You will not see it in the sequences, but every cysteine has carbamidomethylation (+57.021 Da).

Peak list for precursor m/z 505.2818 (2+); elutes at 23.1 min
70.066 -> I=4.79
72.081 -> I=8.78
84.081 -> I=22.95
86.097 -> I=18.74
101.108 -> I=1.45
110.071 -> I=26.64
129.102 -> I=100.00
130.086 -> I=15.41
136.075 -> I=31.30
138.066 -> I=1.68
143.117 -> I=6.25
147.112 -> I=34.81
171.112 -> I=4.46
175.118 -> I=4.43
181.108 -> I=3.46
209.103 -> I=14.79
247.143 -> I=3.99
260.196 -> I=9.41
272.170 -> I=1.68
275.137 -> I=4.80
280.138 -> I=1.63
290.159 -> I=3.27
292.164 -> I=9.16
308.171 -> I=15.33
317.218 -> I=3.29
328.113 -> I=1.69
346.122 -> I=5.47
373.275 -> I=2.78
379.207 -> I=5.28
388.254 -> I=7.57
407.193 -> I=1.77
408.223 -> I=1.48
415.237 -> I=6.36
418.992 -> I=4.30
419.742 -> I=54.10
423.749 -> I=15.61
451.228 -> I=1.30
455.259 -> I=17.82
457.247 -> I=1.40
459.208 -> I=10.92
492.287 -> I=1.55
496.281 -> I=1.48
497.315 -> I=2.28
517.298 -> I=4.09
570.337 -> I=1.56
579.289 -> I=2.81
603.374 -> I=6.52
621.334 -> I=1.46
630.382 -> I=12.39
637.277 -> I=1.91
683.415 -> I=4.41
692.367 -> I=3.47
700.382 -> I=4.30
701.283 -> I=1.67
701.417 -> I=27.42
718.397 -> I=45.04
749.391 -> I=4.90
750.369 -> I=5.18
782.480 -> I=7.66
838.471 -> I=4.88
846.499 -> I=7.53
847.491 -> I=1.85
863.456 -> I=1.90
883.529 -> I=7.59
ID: YKDTELIK
Est. probability: 0.99
Molecular formula: C46H76N10O15; From protein: La protein homolog (100121050, A0A7M7IYU5); Taxon: Nasonia vitripennis; Measured neutral mass: 1008.549 Da; Order taken from the database: T4-E5
What each peak is:
m/z 147.112: y1
m/z 260.196: y2
m/z 373.275: y3
m/z 603.374: y5
m/z 718.397: y6
m/z 846.499: y7
m/z 423.749: y7(2+)
m/z 292.164: b2
m/z 407.193: b3
m/z 637.277: b5
m/z 750.369: b6
m/z 863.456: b7
m/z 129.102: y1-18
m/z 130.086: y1-17
m/z 700.382: y6-18
m/z 415.237: y7-17(2+)
m/z 275.137: b2-17
m/z 496.281: prec-18(2+)
m/z 328.113: internal DTE-18
m/z 346.122: internal DTE
m/z 459.208: internal DTEL
m/z 84.081: immonium K-17
m/z 86.097: immonium L/I
m/z 101.108: immonium K
m/z 136.075: immonium Y
Another precursor seems to contribute: VAHALEAGLK (2+), giving b2 171.112, b3 308.171, y3 317.218, b4 379.207, y4 388.254, y5 517.298, b6 621.334, y6 630.382, b7 692.367, y7 701.417, b8 749.391, y8 838.471

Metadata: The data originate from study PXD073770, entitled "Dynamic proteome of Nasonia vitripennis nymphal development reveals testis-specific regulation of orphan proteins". The biological material was derived from Nasonia vitripennis. Enzyme: trypsin. Measurements were performed with Q Exactive HF as the instrument.